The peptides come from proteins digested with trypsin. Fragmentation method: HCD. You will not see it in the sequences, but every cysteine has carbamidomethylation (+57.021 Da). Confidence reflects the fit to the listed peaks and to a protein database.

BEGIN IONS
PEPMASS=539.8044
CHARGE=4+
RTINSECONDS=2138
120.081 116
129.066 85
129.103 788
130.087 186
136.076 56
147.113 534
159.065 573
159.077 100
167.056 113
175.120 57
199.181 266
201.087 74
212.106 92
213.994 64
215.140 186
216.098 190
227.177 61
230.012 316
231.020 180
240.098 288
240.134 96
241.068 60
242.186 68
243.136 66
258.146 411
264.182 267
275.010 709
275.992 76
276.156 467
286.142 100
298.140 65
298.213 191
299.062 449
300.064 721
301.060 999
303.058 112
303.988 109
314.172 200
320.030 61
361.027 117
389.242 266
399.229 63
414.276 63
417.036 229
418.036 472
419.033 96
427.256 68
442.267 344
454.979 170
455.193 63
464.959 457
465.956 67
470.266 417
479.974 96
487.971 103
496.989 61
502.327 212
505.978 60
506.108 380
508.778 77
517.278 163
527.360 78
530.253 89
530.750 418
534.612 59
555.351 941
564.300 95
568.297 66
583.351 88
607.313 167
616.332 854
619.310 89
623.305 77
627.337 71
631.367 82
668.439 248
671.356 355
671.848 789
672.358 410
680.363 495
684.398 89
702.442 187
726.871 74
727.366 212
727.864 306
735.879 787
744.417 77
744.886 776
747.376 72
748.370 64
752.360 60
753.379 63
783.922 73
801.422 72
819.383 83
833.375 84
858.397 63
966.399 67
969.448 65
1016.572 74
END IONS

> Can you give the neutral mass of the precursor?
From (m/z − 1.00728) × 4 we get 2155.188 Da.

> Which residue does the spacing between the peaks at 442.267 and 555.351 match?
A gap of 113.084 fits leucine or isoleucine (L/I), residue mass 113.084.

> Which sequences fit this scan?
1. IKEALIQ(deam)QSQEQKEILEK - 0.90
2. IKEALIQQ(deam)SQEQKEILEK - 0.10
Too few site-determining ions to place the modification firmly.

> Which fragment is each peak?
147.11: y1, 276.16: y2, 389.24: y3, 502.33: y4, 631.37: y5, 1016.57: y8, 508.78: y8^2, 616.33: y10^2, 680.36: y11^2, 744.89: y12^2, 801.42: y13^2, 534.61: y13^3, 242.19: b2, 442.27: b4, 555.35: b5, 668.44: b6, 129.10: y1-18, 130.09: y1-17, 258.15: y2-18, 564.30: y9-17^2, 671.36: y11-18^2, 671.85: y11-17^2, 735.88: y12-18^2, 414.28: a4, 527.36: a5, 298.21: ALI internal, 314.17: EAL internal, 427.26: EALI internal